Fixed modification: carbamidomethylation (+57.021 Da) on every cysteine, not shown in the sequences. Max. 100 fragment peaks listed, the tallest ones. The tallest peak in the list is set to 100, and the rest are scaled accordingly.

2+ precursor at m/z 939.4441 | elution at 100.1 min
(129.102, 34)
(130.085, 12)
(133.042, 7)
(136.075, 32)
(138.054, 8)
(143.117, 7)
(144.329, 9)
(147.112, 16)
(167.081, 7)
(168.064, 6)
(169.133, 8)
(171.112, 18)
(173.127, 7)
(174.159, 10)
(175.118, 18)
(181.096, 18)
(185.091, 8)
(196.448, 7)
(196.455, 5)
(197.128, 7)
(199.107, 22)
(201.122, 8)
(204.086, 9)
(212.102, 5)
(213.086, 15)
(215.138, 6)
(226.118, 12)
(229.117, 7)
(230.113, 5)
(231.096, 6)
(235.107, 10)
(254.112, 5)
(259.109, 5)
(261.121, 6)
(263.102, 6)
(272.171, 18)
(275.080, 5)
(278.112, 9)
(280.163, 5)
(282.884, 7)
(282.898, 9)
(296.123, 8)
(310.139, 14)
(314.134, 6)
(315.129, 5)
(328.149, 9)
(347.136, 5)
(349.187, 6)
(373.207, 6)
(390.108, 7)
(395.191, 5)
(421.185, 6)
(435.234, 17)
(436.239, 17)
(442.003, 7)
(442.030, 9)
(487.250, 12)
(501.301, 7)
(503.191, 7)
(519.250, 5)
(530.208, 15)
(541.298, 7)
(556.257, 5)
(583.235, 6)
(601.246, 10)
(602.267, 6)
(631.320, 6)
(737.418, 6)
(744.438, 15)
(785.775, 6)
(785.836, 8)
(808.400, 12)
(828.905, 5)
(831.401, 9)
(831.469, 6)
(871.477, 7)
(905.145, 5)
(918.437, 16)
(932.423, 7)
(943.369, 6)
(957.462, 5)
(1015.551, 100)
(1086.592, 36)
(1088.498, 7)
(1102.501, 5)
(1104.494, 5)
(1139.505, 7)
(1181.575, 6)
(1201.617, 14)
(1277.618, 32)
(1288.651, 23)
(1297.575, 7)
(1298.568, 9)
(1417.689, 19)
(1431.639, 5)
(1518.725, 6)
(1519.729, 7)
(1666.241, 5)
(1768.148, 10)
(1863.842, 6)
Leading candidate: DFPTESDAPSSPVIYPR (high, 90%)
Modifications: none
Theoretical neutral mass: 1876.8843 Da
Precursor mass error: -5.7 ppm
Intensity explained: 37%
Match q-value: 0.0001
Organism: Sparus aurata
Peaks accounted for:
* 175.12 = y1
* 272.17 = y2
* 435.23 = y3
* 744.44 = y6
* 831.47 = y7
* 1015.55 = y9
* 1086.59 = y10
* 1201.62 = y11
* 1288.65 = y12
* 1417.69 = y13
* 1518.73 = y14
* 808.40 = y15 2+
* 263.10 = b2
* 235.11 = a2
* 310.14 = internal-PTE-H2O
* 328.15 = internal-PTE
* 530.21 = internal-PTESD
* 601.25 = internal-PTESDA
* 136.08 = immonium Y
* 1519.73 = y14 isotope

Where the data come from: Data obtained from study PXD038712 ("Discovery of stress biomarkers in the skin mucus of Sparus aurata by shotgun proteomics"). Sample: Sparus aurata. Recorded for this sample: material: skin mucus; treatment: hypoxia. Digestion of the proteins employed trypsin. Data were collected on Q Exactive.